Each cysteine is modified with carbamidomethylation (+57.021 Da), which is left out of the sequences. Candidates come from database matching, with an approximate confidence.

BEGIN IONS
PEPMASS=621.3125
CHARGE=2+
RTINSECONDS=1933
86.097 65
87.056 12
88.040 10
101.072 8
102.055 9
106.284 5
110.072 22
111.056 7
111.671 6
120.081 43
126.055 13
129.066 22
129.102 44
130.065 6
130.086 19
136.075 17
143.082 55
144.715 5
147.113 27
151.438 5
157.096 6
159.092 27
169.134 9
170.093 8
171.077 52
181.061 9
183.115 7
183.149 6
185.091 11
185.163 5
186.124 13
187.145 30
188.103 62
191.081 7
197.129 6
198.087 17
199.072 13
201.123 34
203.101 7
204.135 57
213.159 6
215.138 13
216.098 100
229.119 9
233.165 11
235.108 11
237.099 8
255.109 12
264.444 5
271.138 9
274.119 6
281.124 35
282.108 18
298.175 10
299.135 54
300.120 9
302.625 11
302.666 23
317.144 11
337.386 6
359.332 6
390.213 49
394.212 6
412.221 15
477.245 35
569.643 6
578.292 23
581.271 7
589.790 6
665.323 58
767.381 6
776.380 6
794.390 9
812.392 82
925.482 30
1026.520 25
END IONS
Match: NTTLFSTSWGK, very high, 99%
Modified residues: none | Molecular formula: C56H84N14O18 | Calculated mass: 1240.6088 Da | Bond coverage: 9 of 10 | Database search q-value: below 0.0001 | From protein: RhoGAP domain containing protein (A0A068Y5H5) | Species: Echinococcus multilocularis | Order taken from the database: N1-T2
What each peak is: 86.10 immonium L/I, 87.06 a1, 120.08 immonium F, 129.10 y1-H2O, 130.09 y1-NH3, 147.11 y1, 159.09 immonium W, 185.09 internal TT-H2O, 186.12 y2-H2O, 187.15 internal TL-CO, 188.10 a2, 197.13 internal TL-H2O, 198.09 b2-H2O, 199.07 b2-NH3, 203.10 internal TT, 204.14 y2, 215.14 internal TL, 216.10 b2, 235.11 internal FS, 274.12 internal SW, 299.14 b3-H2O, 300.12 b3-NH3, 317.14 b3, 390.21 y3, 412.22 b4-H2O, 477.25 y4, 578.29 y5, 665.32 y6, 794.39 y7-H2O, 812.39 y7, 925.48 y8, 1026.52 y9

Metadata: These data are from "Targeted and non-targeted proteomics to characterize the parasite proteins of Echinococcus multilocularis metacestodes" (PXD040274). The sample material stems from Echinococcus multilocularis. Vesicle tissue lysed in 8 M urea, reduced, alkylated, short SDS-PAGE, lane cut into five slices, in-gel trypsin digestion; nanoLC C18 40-min gradient on Q Exactive, data-dependent top-10 label-free acquisition. Protein digestion was performed with trypsin. Fragmentation = HCD.